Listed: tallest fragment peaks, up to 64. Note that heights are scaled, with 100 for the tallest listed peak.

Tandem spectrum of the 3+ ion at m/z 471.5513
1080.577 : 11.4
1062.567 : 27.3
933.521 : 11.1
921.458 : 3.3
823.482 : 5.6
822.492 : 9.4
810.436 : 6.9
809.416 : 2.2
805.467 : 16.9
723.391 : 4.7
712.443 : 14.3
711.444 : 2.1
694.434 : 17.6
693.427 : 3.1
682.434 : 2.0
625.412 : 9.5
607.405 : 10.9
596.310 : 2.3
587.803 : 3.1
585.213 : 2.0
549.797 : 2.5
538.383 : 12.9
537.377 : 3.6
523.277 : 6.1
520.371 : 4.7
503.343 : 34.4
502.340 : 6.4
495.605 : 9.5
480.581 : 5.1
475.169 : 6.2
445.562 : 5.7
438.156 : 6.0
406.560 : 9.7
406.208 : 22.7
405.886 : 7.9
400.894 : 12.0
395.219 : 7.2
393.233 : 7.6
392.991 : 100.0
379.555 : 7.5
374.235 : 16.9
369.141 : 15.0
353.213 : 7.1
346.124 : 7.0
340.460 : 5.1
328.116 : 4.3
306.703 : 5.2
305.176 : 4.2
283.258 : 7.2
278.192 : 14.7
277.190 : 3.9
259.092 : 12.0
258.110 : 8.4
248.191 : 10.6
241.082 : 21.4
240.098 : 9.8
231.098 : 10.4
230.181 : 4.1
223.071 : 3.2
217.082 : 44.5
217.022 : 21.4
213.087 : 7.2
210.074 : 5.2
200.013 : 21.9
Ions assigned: {"y2 +K(+4.03)K(+4.03)": 283.258, "y6": 723.391, "b2 +SE": 217.082, "b3 +E": 346.124, "b4 +E": 475.169, "y5-H3PO4": 538.383, "y6-H3PO4": 625.412, "y7-H3PO4": 712.443, "y8-NH3": 921.458, "y10-H3PO4(2+)": 549.797, "b3-H2O": 328.116, "b5-H2O": 585.213}
Top candidate: SEEEQSSSS(+79.97)VK(+4.03)K(+4.03) 55%; or SEEEQSSS(+79.97)SVK(+4.03)K(+4.03) 35%; or SEEEQSS(+79.97)SSVK(+4.03)K(+4.03) 5%
The doubt is over which residue is modified.
Protein match: Heterogeneous nuclear ribonucleoproteins C1/C2 (HNRNPC, P07910) | Position in protein: 233-244 | Measured neutral mass: 1411.632 Da

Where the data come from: The sample was sourced from Homo sapiens. The peptides come from proteins digested with trypsin. Run on Q Exactive HF-X. Where isotope peaks gave a fragment's charge, it was converted to its singly charged m/z.